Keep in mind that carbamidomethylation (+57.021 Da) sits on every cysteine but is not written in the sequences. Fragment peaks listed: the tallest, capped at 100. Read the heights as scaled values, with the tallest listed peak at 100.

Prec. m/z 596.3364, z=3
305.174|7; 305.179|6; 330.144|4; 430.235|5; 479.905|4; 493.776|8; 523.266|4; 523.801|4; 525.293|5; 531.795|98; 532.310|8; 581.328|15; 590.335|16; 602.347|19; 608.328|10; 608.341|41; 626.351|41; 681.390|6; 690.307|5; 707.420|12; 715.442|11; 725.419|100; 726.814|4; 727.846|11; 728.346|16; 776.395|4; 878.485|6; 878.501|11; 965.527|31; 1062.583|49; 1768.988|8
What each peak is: y5 = 602.347, y6 = 715.442, y7 = 878.501, y8 = 965.527, y9 = 1062.583, y9²⁺ = 531.795, y10²⁺ = 581.328, y12²⁺ = 681.390, b5 = 525.293, b6 = 626.351, b7 = 725.419, b6-H2O = 608.341, b7-H2O = 707.420, prec-H2O³⁺ = 590.335, internal-PSYIND = 690.307
Potential peptides:
#1 KAEPVTVPSYINDIIK, probability 99%
Modifications: none | Calculated monoisotopic mass: 1785.9877 Da | Bonds covered: 8 of 15 | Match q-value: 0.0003 | Protein: Internal (Core) protein (A0A6M4B765) | Residues: 477-492 | Observed mass: 1785.987 Da | Residues the ladder does not order: K1-P4, N12-K16

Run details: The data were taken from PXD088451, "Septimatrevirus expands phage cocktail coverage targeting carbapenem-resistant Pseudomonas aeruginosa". Digestion of the proteins employed trypsin. For these measurements the instrument was timsTOF HT.